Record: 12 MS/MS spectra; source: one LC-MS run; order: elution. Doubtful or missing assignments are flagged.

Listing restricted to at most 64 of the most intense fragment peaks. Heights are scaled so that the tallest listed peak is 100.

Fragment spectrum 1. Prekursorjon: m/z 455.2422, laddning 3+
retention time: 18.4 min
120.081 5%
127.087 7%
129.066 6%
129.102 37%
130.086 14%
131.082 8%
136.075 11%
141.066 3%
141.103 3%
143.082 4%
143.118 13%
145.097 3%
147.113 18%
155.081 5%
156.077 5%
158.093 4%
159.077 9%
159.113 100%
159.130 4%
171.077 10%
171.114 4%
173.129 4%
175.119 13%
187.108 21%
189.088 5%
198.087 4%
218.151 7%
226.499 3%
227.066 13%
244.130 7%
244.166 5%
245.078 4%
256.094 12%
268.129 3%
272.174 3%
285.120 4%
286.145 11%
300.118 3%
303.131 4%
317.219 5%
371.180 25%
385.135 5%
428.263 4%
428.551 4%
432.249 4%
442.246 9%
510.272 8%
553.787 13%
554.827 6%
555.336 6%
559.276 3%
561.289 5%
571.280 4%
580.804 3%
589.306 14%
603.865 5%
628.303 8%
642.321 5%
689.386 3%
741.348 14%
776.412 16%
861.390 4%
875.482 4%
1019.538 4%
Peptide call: SVASGSATK[Methyl]EDVAK, 55%
Fragment annotation:
120.081 5% none
127.087 7% none
129.066 6% none
129.102 37% y1-H2O
130.086 14% y1-NH3
131.082 8% none
136.075 11% none
141.066 3% none
141.103 3% none
143.082 4% none
143.118 13% none
145.097 3% none
147.113 18% y1
155.081 5% none
156.077 5% none
158.093 4% none
159.077 9% none
159.113 100% y3++
159.130 4% none
171.077 10% none
171.114 4% none
173.129 4% none
175.119 13% none
187.108 21% b2
189.088 5% none
198.087 4% none
218.151 7% y2
226.499 3% none
227.066 13% none
244.130 7% none
244.166 5% none
245.078 4% none
256.094 12% none
268.129 3% none
272.174 3% none
285.120 4% none
286.145 11% none
300.118 3% none
303.131 4% int(ASGS)
317.219 5% y3
371.180 25% none
385.135 5% none
428.263 4% none
428.551 4% none
432.249 4% y4
442.246 9% none
510.272 8% y10++
553.787 13% y11++
554.827 6% none
555.336 6% none
559.276 3% none
561.289 5% y5
571.280 4% none
580.804 3% none
589.306 14% y12++
603.865 5% none
628.303 8% none
642.321 5% none
689.386 3% none
741.348 14% none
776.412 16% none
861.390 4% none
875.482 4% y8
1019.538 4% y10

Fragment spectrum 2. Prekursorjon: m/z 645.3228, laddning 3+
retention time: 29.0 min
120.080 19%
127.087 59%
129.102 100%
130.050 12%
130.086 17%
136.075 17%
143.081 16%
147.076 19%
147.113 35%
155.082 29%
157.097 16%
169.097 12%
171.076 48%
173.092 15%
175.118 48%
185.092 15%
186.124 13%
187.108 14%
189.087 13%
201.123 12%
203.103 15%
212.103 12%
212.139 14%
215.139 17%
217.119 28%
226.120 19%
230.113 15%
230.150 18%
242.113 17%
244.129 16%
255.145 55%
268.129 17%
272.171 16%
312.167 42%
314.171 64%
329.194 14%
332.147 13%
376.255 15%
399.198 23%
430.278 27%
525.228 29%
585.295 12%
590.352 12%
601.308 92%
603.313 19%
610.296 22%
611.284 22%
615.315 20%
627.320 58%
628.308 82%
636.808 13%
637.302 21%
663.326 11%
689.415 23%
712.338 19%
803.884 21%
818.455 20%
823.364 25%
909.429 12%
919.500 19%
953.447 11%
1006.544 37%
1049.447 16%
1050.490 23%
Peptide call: [Carbamyl]-VGKGGADDNGSTEIDVTKK, 30%
Fragment annotation:
120.080 19% none
127.087 59% none
129.102 100% y1-H2O
130.050 12% none
130.086 17% y1-NH3
136.075 17% none
143.081 16% b1
147.076 19% none
147.113 35% y1
155.082 29% none
157.097 16% none
169.097 12% none
171.076 48% none
173.092 15% none
175.118 48% none
185.092 15% none
186.124 13% none
187.108 14% none
189.087 13% none
201.123 12% none
203.103 15% none
212.103 12% none
212.139 14% none
215.139 17% none
217.119 28% none
226.120 19% none
230.113 15% none
230.150 18% none
242.113 17% none
244.129 16% none
255.145 55% none
268.129 17% none
272.171 16% none
312.167 42% none
314.171 64% none
329.194 14% none
332.147 13% none
376.255 15% y3
399.198 23% none
430.278 27% none
525.228 29% none
585.295 12% none
590.352 12% y5
601.308 92% none
603.313 19% none
610.296 22% b7-H2O
611.284 22% b7-NH3
615.315 20% none
627.320 58% none
628.308 82% b7
636.808 13% none
637.302 21% none
663.326 11% none
689.415 23% none
712.338 19% none
803.884 21% y16++
818.455 20% none
823.364 25% none
909.429 12% none
919.500 19% none
953.447 11% none
1006.544 37% none
1049.447 16% none
1050.490 23% none

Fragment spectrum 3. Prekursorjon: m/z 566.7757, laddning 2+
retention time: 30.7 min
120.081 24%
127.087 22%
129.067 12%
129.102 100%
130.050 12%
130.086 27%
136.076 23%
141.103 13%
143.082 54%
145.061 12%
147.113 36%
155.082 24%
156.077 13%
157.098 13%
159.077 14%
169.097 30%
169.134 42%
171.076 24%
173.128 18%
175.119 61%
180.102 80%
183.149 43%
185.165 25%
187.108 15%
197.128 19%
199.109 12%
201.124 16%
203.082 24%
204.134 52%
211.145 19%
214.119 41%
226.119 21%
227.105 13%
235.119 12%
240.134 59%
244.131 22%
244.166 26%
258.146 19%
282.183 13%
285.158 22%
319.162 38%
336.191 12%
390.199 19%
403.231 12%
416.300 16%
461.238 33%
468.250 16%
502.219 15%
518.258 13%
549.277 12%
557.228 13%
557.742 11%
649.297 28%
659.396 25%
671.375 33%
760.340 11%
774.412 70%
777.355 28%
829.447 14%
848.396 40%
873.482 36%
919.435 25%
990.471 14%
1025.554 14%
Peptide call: AAAAAQMDIDR, 99%
Modifications: none
Calculated monoisotopic mass: 1131.5343 Da
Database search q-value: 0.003
Protein match: rRNA bioproteinsis protein rrp5 (RRP5, A0ABP0D843)
Residues the ladder does not order: I9-D10
Fragment annotation:
120.081 24% none
127.087 22% none
129.067 12% none
129.102 100% none
130.050 12% none
130.086 27% none
136.076 23% none
141.103 13% none
143.082 54% b2
145.061 12% none
147.113 36% none
155.082 24% none
156.077 13% none
157.098 13% none
159.077 14% none
169.097 30% none
169.134 42% none
171.076 24% none
173.128 18% none
175.119 61% y1
180.102 80% none
183.149 43% none
185.165 25% none
187.108 15% none
197.128 19% none
199.109 12% none
201.124 16% none
203.082 24% none
204.134 52% none
211.145 19% none
214.119 41% b3
226.119 21% none
227.105 13% none
235.119 12% none
240.134 59% none
244.131 22% none
244.166 26% none
258.146 19% none
282.183 13% none
285.158 22% b4
319.162 38% none
336.191 12% none
390.199 19% none
403.231 12% y3
416.300 16% none
461.238 33% none
468.250 16% none
502.219 15% none
518.258 13% y4
549.277 12% none
557.228 13% none
557.742 11% none
649.297 28% y5
659.396 25% none
671.375 33% none
760.340 11% none
774.412 70% none
777.355 28% y6
829.447 14% none
848.396 40% y7
873.482 36% none
919.435 25% y8
990.471 14% y9
1025.554 14% none

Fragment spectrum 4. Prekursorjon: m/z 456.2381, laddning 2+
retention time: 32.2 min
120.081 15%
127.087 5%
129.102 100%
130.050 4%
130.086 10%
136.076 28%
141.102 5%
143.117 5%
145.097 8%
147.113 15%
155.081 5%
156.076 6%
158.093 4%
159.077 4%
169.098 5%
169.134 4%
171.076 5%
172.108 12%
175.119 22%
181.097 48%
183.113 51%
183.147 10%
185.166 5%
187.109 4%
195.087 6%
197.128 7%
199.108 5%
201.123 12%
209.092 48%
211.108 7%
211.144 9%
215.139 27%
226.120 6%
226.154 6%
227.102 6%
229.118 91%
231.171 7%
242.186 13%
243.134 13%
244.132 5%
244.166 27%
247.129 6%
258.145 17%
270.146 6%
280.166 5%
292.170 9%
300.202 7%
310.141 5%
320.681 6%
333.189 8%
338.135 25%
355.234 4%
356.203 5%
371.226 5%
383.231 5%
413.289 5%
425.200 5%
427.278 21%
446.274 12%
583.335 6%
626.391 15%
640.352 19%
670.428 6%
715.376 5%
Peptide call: [Carbamyl]-DIGHLGTR, 30%
Fragment annotation:
120.081 15% none
127.087 5% none
129.102 100% none
130.050 4% none
130.086 10% none
136.076 28% none
141.102 5% none
143.117 5% none
145.097 8% none
147.113 15% none
155.081 5% none
156.076 6% none
158.093 4% y1-NH3
159.077 4% none
169.098 5% none
169.134 4% none
171.076 5% none
172.108 12% none
175.119 22% y1
181.097 48% none
183.113 51% none
183.147 10% none
185.166 5% none
187.109 4% none
195.087 6% none
197.128 7% none
199.108 5% none
201.123 12% none
209.092 48% none
211.108 7% none
211.144 9% none
215.139 27% none
226.120 6% none
226.154 6% none
227.102 6% none
229.118 91% none
231.171 7% none
242.186 13% none
243.134 13% none
244.132 5% a2
244.166 27% none
247.129 6% none
258.145 17% none
270.146 6% none
280.166 5% none
292.170 9% y5++
300.202 7% none
310.141 5% none
320.681 6% y6++
333.189 8% y3
338.135 25% none
355.234 4% none
356.203 5% none
371.226 5% none
383.231 5% none
413.289 5% none
425.200 5% none
427.278 21% none
446.274 12% y4
583.335 6% y5
626.391 15% none
640.352 19% y6
670.428 6% none
715.376 5% none

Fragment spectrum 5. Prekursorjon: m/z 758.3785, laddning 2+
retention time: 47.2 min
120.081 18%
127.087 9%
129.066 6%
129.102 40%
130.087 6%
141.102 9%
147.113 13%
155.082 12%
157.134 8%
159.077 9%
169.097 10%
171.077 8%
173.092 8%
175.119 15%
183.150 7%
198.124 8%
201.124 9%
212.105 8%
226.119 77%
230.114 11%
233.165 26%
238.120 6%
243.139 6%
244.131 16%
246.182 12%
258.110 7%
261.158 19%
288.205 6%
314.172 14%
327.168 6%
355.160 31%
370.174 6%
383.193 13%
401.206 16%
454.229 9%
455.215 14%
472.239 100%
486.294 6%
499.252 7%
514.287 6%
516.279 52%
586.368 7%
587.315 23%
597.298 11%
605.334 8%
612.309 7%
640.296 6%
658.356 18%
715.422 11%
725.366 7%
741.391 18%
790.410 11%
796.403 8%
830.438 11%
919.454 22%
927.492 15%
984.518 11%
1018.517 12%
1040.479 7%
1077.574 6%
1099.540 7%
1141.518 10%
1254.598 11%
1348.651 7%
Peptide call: FILTDEAGAPESHK at M+1, 85%
Modifications: none
Calculated monoisotopic mass: 1513.7413 Da
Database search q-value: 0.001
Residues the ladder does not order: F1-I2, D5-E6, G8-A9, P10-H13
Fragment annotation:
120.081 18% imm(F)
127.087 9% none
129.066 6% none
129.102 40% y1-H2O
130.087 6% y1-NH3
141.102 9% none
147.113 13% y1
155.082 12% none
157.134 8% none
159.077 9% none
169.097 10% none
171.077 8% none
173.092 8% none
175.119 15% none
183.150 7% none
198.124 8% none
201.124 9% none
212.105 8% none
226.119 77% none
230.114 11% none
233.165 26% a2
238.120 6% none
243.139 6% none
244.131 16% none
246.182 12% none
258.110 7% none
261.158 19% b2
288.205 6% none
314.172 14% none
327.168 6% none
355.160 31% none
370.174 6% none
383.193 13% none
401.206 16% none
454.229 9% none
455.215 14% none
472.239 100% none
486.294 6% none
499.252 7% none
514.287 6% none
516.279 52% none
586.368 7% none
587.315 23% none
597.298 11% y5
605.334 8% none
612.309 7% none
640.296 6% none
658.356 18% none
715.422 11% none
725.366 7% y7
741.391 18% none
790.410 11% b7
796.403 8% y8
830.438 11% none
919.454 22% none
927.492 15% none
984.518 11% none
1018.517 12% none
1040.479 7% y10
1077.574 6% none
1099.540 7% none
1141.518 10% y11
1254.598 11% y12
1348.651 7% none

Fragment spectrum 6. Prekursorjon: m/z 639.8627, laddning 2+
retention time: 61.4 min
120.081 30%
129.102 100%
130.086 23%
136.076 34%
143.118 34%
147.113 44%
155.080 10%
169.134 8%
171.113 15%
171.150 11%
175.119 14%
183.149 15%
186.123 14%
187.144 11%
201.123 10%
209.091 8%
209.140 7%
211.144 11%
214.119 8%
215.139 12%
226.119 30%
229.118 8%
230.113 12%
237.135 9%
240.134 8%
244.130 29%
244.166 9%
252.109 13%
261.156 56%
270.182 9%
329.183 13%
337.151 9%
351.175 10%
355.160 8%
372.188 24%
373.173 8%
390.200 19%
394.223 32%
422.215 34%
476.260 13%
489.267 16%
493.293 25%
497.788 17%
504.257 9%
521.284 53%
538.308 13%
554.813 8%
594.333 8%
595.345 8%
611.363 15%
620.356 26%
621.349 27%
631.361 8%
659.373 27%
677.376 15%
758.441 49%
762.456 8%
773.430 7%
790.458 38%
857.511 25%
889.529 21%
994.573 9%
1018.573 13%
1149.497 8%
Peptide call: GLNHVVGLVENK, 99%
Modifications: none
Calculated monoisotopic mass: 1277.7092 Da
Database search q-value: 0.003
Residues the ladder does not order: G1-L2
Fragment annotation:
120.081 30% none
129.102 100% y1-H2O
130.086 23% y1-NH3
136.076 34% none
143.118 34% a2
147.113 44% y1
155.080 10% none
169.134 8% none
171.113 15% b2
171.150 11% none
175.119 14% none
183.149 15% none
186.123 14% none
187.144 11% none
201.123 10% int(VE-CO)
209.091 8% none
209.140 7% int(HV-CO)
211.144 11% none
214.119 8% none
215.139 12% none
226.119 30% none
229.118 8% int(VE)
230.113 12% none
237.135 9% int(HV)
240.134 8% none
244.130 29% y2-NH3
244.166 9% none
252.109 13% int(NH)
261.156 56% y2
270.182 9% int(VGL)
329.183 13% none
337.151 9% none
351.175 10% none
355.160 8% none
372.188 24% y3-H2O
373.173 8% y3-NH3
390.200 19% y3
394.223 32% a4
422.215 34% b4
476.260 13% none
489.267 16% y4
493.293 25% none
497.788 17% y9++
504.257 9% b5-NH3
521.284 53% b5
538.308 13% none
554.813 8% y10++
594.333 8% none
595.345 8% none
611.363 15% none
620.356 26% b6
621.349 27% none
631.361 8% none
659.373 27% y6
677.376 15% b7
758.441 49% y7
762.456 8% none
773.430 7% b8-NH3
790.458 38% b8
857.511 25% y8
889.529 21% b9
994.573 9% y9
1018.573 13% b10
1149.497 8% none

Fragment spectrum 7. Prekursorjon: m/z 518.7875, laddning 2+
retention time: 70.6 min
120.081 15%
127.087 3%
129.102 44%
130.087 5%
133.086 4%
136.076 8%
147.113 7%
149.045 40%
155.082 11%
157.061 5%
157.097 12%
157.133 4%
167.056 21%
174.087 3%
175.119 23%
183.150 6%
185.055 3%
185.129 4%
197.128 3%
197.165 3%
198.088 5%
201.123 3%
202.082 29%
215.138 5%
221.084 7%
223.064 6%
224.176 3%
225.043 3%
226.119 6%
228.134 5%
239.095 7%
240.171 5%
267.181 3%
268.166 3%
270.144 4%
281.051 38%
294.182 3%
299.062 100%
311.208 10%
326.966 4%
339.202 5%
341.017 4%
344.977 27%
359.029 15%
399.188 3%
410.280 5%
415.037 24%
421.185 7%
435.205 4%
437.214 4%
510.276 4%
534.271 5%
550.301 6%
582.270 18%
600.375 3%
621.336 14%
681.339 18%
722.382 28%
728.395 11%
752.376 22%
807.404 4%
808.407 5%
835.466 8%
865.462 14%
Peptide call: [Carbamyl]-KLAVFMER, 85%
Modifications: carbamylation on the N-terminus
Calculated monoisotopic mass: 1035.5535 Da
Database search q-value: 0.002
Protein match: 40S ribosomal protein S6 (RPS6, A0ABP0B6W6)
Residues the ladder does not order: M6-E7
Fragment annotation:
120.081 15% imm(F)
127.087 3% none
129.102 44% none
130.087 5% none
133.086 4% none
136.076 8% none
147.113 7% none
149.045 40% none
155.082 11% none
157.061 5% none
157.097 12% none
157.133 4% none
167.056 21% none
174.087 3% none
175.119 23% y1
183.150 6% none
185.055 3% none
185.129 4% none
197.128 3% none
197.165 3% none
198.088 5% none
201.123 3% none
202.082 29% none
215.138 5% none
221.084 7% none
223.064 6% none
224.176 3% none
225.043 3% none
226.119 6% none
228.134 5% none
239.095 7% none
240.171 5% none
267.181 3% b2-H2O
268.166 3% b2-NH3
270.144 4% none
281.051 38% none
294.182 3% none
299.062 100% none
311.208 10% none
326.966 4% none
339.202 5% b3-NH3
341.017 4% none
344.977 27% none
359.029 15% none
399.188 3% none
410.280 5% none
415.037 24% none
421.185 7% none
435.205 4% y3
437.214 4% none
510.276 4% parent-NH3++
534.271 5% none
550.301 6% none
582.270 18% y4
600.375 3% none
621.336 14% none
681.339 18% y5
722.382 28% none
728.395 11% none
752.376 22% y6
807.404 4% none
808.407 5% none
835.466 8% none
865.462 14% y7

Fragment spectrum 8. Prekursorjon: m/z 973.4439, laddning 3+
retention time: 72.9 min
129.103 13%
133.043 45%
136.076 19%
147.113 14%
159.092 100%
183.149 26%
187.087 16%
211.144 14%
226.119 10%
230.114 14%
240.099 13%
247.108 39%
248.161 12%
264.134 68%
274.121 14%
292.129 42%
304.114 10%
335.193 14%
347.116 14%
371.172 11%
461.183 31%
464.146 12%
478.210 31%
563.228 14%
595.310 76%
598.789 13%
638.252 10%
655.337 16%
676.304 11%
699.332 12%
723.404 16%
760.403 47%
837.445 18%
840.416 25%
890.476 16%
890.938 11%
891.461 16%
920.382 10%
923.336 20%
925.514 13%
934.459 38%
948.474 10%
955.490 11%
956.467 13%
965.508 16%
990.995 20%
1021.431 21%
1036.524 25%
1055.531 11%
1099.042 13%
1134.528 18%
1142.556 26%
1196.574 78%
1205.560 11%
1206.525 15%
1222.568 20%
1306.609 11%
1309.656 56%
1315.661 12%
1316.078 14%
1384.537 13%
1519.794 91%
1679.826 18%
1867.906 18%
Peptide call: EAEQQLEQDEIDNAVALTEEEQEEK at M+1, 80%
Fragment annotation:
129.103 13% y1-H2O
133.043 45% none
136.076 19% none
147.113 14% y1
159.092 100% none
183.149 26% none
187.087 16% none
211.144 14% none
226.119 10% none
230.114 14% none
240.099 13% none
247.108 39% none
248.161 12% none
264.134 68% none
274.121 14% none
292.129 42% none
304.114 10% none
335.193 14% none
347.116 14% none
371.172 11% none
461.183 31% none
464.146 12% none
478.210 31% none
563.228 14% none
595.310 76% none
598.789 13% none
638.252 10% none
655.337 16% none
676.304 11% none
699.332 12% b6
723.404 16% none
760.403 47% none
837.445 18% none
840.416 25% none
890.476 16% none
890.938 11% none
891.461 16% none
920.382 10% y7
923.336 20% none
925.514 13% none
934.459 38% none
948.474 10% none
955.490 11% none
956.467 13% none
965.508 16% none
990.995 20% none
1021.431 21% y8
1036.524 25% none
1055.531 11% none
1099.042 13% none
1134.528 18% y9
1142.556 26% none
1196.574 78% none
1205.560 11% y10
1206.525 15% none
1222.568 20% none
1306.609 11% none
1309.656 56% none
1315.661 12% none
1316.078 14% none
1384.537 13% none
1519.794 91% none
1679.826 18% none
1867.906 18% none

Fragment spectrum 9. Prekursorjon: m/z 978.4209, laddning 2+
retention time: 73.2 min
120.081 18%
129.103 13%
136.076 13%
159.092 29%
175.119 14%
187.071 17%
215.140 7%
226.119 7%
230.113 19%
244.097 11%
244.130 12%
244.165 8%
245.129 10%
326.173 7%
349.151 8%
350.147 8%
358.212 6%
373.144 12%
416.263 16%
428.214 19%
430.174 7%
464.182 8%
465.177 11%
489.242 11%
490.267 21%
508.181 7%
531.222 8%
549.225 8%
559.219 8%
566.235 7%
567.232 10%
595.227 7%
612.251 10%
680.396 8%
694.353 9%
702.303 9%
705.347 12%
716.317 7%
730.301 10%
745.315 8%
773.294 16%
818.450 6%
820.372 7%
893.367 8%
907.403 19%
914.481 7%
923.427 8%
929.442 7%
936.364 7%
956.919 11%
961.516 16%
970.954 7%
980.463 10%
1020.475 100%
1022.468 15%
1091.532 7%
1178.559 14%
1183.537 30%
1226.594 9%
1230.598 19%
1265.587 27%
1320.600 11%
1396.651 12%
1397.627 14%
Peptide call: [Carbamyl]-YWDQHYPGGDYDAVAR, 60%
Fragment annotation:
120.081 18% none
129.103 13% none
136.076 13% imm(Y)
159.092 29% imm(W)
175.119 14% y1
187.071 17% none
215.140 7% none
226.119 7% none
230.113 19% none
244.097 11% none
244.130 12% none
244.165 8% none
245.129 10% none
326.173 7% none
349.151 8% none
350.147 8% none
358.212 6% none
373.144 12% none
416.263 16% y4
428.214 19% none
430.174 7% int(WDQ)
464.182 8% none
465.177 11% none
489.242 11% none
490.267 21% none
508.181 7% b3
531.222 8% none
549.225 8% none
559.219 8% none
566.235 7% none
567.232 10% int(WDQH)
595.227 7% none
612.251 10% none
680.396 8% none
694.353 9% y6
702.303 9% none
705.347 12% none
716.317 7% y13-NH3++
730.301 10% none
745.315 8% none
773.294 16% b5
818.450 6% none
820.372 7% none
893.367 8% none
907.403 19% none
914.481 7% none
923.427 8% y9
929.442 7% none
936.364 7% b6
956.919 11% none
961.516 16% none
970.954 7% none
980.463 10% none
1020.475 100% y10
1022.468 15% none
1091.532 7% none
1178.559 14% none
1183.537 30% y11
1226.594 9% none
1230.598 19% none
1265.587 27% none
1320.600 11% y12
1396.651 12% none
1397.627 14% none

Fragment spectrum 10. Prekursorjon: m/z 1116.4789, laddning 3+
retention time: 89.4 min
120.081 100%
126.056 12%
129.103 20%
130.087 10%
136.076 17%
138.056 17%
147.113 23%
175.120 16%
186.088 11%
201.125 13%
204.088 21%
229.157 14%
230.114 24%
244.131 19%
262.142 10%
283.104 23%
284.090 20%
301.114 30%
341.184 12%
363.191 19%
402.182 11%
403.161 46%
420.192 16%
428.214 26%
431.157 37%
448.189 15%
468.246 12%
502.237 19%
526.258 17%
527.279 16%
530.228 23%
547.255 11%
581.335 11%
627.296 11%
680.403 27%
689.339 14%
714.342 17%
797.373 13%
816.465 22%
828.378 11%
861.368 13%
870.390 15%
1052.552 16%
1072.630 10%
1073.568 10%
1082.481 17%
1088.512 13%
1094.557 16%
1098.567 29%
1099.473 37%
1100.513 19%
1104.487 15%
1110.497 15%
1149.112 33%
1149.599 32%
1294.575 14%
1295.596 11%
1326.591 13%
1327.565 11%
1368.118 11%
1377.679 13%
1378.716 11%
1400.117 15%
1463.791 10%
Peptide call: QGDFVFTANEIGEHQFC[Carbamidomethyl]FNNEM[Oxidation]STYTDK at M+2, 85%
Modifications: carbamidomethylation on C17 and oxidation on M22
Calculated monoisotopic mass: 3344.4027 Da
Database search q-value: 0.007
Protein match: GOLD domain-containing protein (SEUCBS140593_003798, A0ABP0BHT6)
Residues the ladder does not order: Q1-G2, F6-E21
Fragment annotation:
120.081 100% imm(F)
126.056 12% none
129.103 20% y1-H2O
130.087 10% y1-NH3
136.076 17% imm(Y)
138.056 17% none
147.113 23% y1
175.120 16% none
186.088 11% b2
201.125 13% none
204.088 21% none
229.157 14% none
230.114 24% none
244.131 19% y2-H2O
262.142 10% y2
283.104 23% b3-H2O
284.090 20% b3-NH3
301.114 30% b3
341.184 12% none
363.191 19% y3
402.182 11% none
403.161 46% none
420.192 16% a4
428.214 26% none
431.157 37% b4-NH3
448.189 15% b4
468.246 12% none
502.237 19% none
526.258 17% y4
527.279 16% none
530.228 23% b5-NH3
547.255 11% b5
581.335 11% none
627.296 11% y5
680.403 27% none
689.339 14% none
714.342 17% y6
797.373 13% y7-CH4SO
816.465 22% none
828.378 11% b15-H2O++
861.368 13% y7
870.390 15% none
1052.552 16% none
1072.630 10% none
1073.568 10% none
1082.481 17% none
1088.512 13% none
1094.557 16% none
1098.567 29% none
1099.473 37% none
1100.513 19% none
1104.487 15% none
1110.497 15% none
1149.112 33% none
1149.599 32% none
1294.575 14% none
1295.596 11% none
1326.591 13% none
1327.565 11% none
1368.118 11% none
1377.679 13% none
1378.716 11% none
1400.117 15% y23++
1463.791 10% none

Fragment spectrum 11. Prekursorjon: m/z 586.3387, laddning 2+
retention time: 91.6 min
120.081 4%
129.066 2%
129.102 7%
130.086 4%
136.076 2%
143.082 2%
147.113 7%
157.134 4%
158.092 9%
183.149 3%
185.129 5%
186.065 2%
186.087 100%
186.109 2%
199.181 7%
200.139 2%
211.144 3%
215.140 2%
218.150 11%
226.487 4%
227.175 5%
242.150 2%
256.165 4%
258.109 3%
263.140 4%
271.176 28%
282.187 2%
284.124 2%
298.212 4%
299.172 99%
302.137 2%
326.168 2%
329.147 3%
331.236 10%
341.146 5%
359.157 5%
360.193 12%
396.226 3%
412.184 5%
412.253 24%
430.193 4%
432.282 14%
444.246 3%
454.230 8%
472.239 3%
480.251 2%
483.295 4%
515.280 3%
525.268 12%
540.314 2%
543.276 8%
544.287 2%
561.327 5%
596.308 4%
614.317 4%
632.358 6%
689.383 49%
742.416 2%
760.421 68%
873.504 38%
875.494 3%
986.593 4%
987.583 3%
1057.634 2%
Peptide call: [Carbamyl]-AALLAGAETLAK, 90%
Modifications: carbamylation on the N-terminus
Calculated monoisotopic mass: 1170.6608 Da
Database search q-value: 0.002
Residues the ladder does not order: none
Fragment annotation:
120.081 4% none
129.066 2% int(AG)
129.102 7% y1-H2O
130.086 4% y1-NH3
136.076 2% none
143.082 2% none
147.113 7% y1
157.134 4% int(AL-CO)
158.092 9% a2
183.149 3% none
185.129 5% int(AL)
186.065 2% none
186.087 100% b2
186.109 2% none
199.181 7% int(LL-CO)
200.139 2% y2-H2O
211.144 3% none
215.140 2% int(TL)
218.150 11% y2
226.487 4% none
227.175 5% int(LL)
242.150 2% int(LAG)
256.165 4% none
258.109 3% int(GAE)
263.140 4% none
271.176 28% a3
282.187 2% none
284.124 2% int(AET-H2O)
298.212 4% int(ALL)
299.172 99% b3
302.137 2% int(AET)
326.168 2% none
329.147 3% int(AGAE)
331.236 10% y3
341.146 5% none
359.157 5% int(GAET)
360.193 12% none
396.226 3% none
412.184 5% none
412.253 24% b4
430.193 4% none
432.282 14% y4
444.246 3% none
454.230 8% none
472.239 3% none
480.251 2% none
483.295 4% b5
515.280 3% none
525.268 12% none
540.314 2% b6
543.276 8% none
544.287 2% none
561.327 5% y5
596.308 4% none
614.317 4% none
632.358 6% y6
689.383 49% y7
742.416 2% y8-H2O
760.421 68% y8
873.504 38% y9
875.494 3% none
986.593 4% y10
987.583 3% none
1057.634 2% y11

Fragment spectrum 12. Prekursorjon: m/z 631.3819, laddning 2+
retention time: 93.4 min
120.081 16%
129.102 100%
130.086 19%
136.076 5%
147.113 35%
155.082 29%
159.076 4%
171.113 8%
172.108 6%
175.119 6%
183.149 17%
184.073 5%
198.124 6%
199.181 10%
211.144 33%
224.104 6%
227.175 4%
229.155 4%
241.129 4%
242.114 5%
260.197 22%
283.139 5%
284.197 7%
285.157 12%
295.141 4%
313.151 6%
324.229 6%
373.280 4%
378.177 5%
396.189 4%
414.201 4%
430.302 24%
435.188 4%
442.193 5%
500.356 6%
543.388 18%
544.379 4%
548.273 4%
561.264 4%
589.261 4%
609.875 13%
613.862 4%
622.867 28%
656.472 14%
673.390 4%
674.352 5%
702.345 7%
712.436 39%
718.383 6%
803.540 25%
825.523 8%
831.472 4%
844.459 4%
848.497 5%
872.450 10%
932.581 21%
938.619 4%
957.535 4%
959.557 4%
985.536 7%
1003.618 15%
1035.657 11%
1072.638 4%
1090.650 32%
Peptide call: [Carbamyl]-KSAEFLLGLLK, 90%
Modifications: carbamylation on the N-terminus
Calculated monoisotopic mass: 1260.7442 Da
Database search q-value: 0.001
Residues the ladder does not order: none
Fragment annotation:
120.081 16% imm(F)
129.102 100% y1-H2O
130.086 19% y1-NH3
136.076 5% none
147.113 35% y1
155.082 29% none
159.076 4% int(SA)
171.113 8% int(LG)
172.108 6% b1
175.119 6% none
183.149 17% none
184.073 5% none
198.124 6% none
199.181 10% int(LL-CO)
211.144 33% none
224.104 6% none
227.175 4% int(LL)
229.155 4% none
241.129 4% b2-H2O
242.114 5% b2-NH3
260.197 22% y2
283.139 5% none
284.197 7% int(LLG)
285.157 12% none
295.141 4% none
313.151 6% b3-NH3
324.229 6% none
373.280 4% y3
378.177 5% none
396.189 4% none
414.201 4% none
430.302 24% y4
435.188 4% int(SAEF)
442.193 5% b4-NH3
500.356 6% none
543.388 18% y5
544.379 4% none
548.273 4% none
561.264 4% none
589.261 4% b5-NH3
609.875 13% none
613.862 4% none
622.867 28% parent-NH3++
656.472 14% y6
673.390 4% none
674.352 5% none
702.345 7% b6-NH3
712.436 39% none
718.383 6% none
803.540 25% y7
825.523 8% none
831.472 4% none
844.459 4% none
848.497 5% none
872.450 10% b8-NH3
932.581 21% y8
938.619 4% none
957.535 4% none
959.557 4% none
985.536 7% b9-NH3
1003.618 15% y9
1035.657 11% none
1072.638 4% y10-H2O
1090.650 32% y10

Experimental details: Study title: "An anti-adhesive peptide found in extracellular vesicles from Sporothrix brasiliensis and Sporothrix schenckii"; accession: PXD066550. Sample origin: Sporothrix sp. Extracellular vesicles were isolated from two sporotrichosis agents, Sporothrix brasiliensis and Sporothrix schenckii, grown on solid medium, and their protein cargo was characterised by label-free proteomics to find shared and species-specific components. Three biological replicates per species were run, mostly in technical duplicate. Protease: trypsin. Instrument: Orbitrap Exploris 480, HCD.